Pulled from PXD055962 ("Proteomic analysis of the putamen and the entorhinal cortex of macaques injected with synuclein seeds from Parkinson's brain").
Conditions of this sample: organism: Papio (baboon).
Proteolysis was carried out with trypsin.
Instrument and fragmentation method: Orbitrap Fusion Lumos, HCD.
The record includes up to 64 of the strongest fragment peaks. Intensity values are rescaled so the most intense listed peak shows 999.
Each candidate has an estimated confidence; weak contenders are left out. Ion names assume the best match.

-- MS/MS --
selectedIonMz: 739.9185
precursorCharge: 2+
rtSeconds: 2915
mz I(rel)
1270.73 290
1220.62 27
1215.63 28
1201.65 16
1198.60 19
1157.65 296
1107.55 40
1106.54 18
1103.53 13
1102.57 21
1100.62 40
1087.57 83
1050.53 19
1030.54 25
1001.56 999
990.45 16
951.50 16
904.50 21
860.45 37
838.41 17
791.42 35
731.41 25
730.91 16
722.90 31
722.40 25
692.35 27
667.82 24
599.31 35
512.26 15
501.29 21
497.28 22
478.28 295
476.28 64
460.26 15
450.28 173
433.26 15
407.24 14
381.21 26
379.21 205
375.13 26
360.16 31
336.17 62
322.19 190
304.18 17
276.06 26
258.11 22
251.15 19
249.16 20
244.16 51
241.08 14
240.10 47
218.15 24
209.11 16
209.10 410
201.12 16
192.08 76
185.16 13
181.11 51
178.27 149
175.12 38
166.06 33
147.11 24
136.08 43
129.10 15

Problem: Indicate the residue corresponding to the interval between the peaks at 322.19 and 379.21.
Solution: A difference of 57.02 is observed; it matches glycine (G), residue mass 57.02.

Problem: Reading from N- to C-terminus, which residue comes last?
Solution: Arginine, symbol R.

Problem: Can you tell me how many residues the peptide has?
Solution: The peptide is 14 residues long.

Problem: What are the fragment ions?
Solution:
* 175.12 = y1
* 476.28 = y4
* 692.35 = y6
* 791.42 = y7
* 904.50 = y8
* 1001.56 = y9
* 501.29 = y9(2+)
* 1100.62 = y10
* 1157.65 = y11
* 1270.73 = y12
* 209.10 = b2
* 322.19 = b3
* 379.21 = b4
* 478.28 = b5
* 304.18 = b3-H2O
* 460.26 = b5-H2O
* 181.11 = a2
* 450.28 = a5
* 730.91 = precursor-H2O(2+)
* 731.41 = precursor-NH3(2+)
* 201.12 = int(VT)
* 251.15 = int(HL)
* 407.24 = int(HLGV)

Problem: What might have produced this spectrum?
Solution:
1. AHLGVPIVTDSTLR (confidence 99%)